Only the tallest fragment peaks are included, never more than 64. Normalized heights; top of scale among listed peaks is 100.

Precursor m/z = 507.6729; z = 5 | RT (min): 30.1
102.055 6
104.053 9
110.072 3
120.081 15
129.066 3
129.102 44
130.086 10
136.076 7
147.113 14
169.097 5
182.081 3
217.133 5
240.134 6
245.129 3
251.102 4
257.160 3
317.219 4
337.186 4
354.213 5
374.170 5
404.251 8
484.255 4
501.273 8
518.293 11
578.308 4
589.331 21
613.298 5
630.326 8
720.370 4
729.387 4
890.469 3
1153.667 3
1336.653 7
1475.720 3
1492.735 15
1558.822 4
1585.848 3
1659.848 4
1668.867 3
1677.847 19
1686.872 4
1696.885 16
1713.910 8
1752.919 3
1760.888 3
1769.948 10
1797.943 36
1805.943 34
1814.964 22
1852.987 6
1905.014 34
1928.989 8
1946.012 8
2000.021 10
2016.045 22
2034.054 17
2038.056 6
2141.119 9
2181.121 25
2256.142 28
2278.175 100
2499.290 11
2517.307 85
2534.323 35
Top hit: KGAPFEVKGKGVC(cam)RAQTMANSGIK [99%]
Molecular formula: C108H184N34O32S2 | Calculated monoisotopic mass: 2533.3257 Da | Cleavages seen: 16 of 23 | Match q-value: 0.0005 | From protein: Aminoacyl tRNA synthase complex-interacting multifunctional protein 1 (Aimp1, P31230) | Residues: 287-310 | Taxon: Mus musculus | Precursor neutral mass: 2533.328 Da | Stretches of unproven order: K1-A3, G9-K10, G11-V12, C13-A15, G22-I23
Ions assigned:
- 102.055: imm(E)
- 104.053: imm(M)
- 120.081: b3-H2O(2+)
- 129.066: int GA
- 129.102: y1-H2O
- 130.086: y1-NH3
- 147.113: y1
- 169.097: b2-NH3
- 217.133: int PF-CO
- 240.134: b3-NH3
- 245.129: int PF
- 257.160: b3
- 317.219: y3
- 337.186: b4-NH3
- 354.213: b4
- 374.170: int PFE
- 404.251: y4
- 484.255: b5-NH3
- 518.293: y5
- 589.331: y6
- 613.298: b6-NH3
- 630.326: b6
- 720.370: y7
- 729.387: b7
- 1336.653: y12
- 1475.720: y14-NH3
- 1492.735: y14
- 1585.848: b15
- 1659.848: y16-H2O
- 1677.847: y16
- 1696.885: b16-NH3
- 1713.910: b16
- 1797.943: b17-NH3
- 1805.943: y17
- 1814.964: b17
- 1905.014: y18
- 1928.989: b18-NH3
- 1946.012: b18
- 2000.021: b19-NH3
- 2016.045: y19-H2O
- 2034.054: y19
- 2181.121: y20
- 2278.175: y21
- 2534.323: prec

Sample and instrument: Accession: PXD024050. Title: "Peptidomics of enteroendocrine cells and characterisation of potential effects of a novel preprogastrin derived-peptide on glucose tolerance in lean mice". Taxon: Mus musculus. No protease digestion was performed before the peptides were measured. Data were collected on Q Exactive.